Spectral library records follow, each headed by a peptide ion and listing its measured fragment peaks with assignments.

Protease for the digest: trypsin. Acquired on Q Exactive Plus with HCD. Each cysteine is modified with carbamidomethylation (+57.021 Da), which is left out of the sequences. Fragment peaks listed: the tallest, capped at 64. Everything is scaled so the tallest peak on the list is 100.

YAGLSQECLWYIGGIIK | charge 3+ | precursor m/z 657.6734
(1295.60, 9) (1167.54, 3) (1026.50, 2) (1020.47, 11) (949.55, 11)(y8) (857.40, 13) (770.38, 5) (763.47, 26)(y7)
(749.35, 2)(b7) (655.35, 7) (600.41, 19)(y6) (504.28, 3) (487.32, 27)(y5) (476.29, 7) (449.18, 3) (430.30, 7)(y4)
(405.21, 3)(b4) (391.20, 6)(int YIGG) (377.22, 3)(a4) (350.15, 2)(int WY) (345.14, 3)(int SQE) (341.22, 10)(int IGGI) (322.15, 7)(int WY-CO) (313.22, 11)
(312.18, 3) (305.13, 2) (302.11, 7) (300.17, 7)(int LW) (292.13, 16)(b3) (283.14, 3) (276.13, 6) (274.12, 3)(b3-H2O)
(272.18, 9)(int LW-CO) (263.10, 6) (260.20, 17)(y2) (259.18, 2) (258.15, 2)(int GLS) (255.15, 2) (249.16, 10) (246.13, 5)
(242.15, 8)(int AGL) (237.13, 2) (235.11, 16)(b2) (228.13, 18)(int IGG) (217.10, 7)(b2-H2O) (216.10, 8)(int SQ) (211.14, 3) (207.11, 12)(a2)
(201.12, 6)(int LS) (200.14, 6) (199.18, 7) (197.13, 3) (191.12, 3) (187.09, 11) (183.15, 6) (175.12, 13)
(171.11, 9)(int GL) (170.06, 7) (159.09, 100)(immonium W) (147.11, 12)(y1) (146.10, 3) (143.12, 7)(int GL-CO) (141.10, 3) (136.08, 52)(immonium Y)
Confidence in the match: firm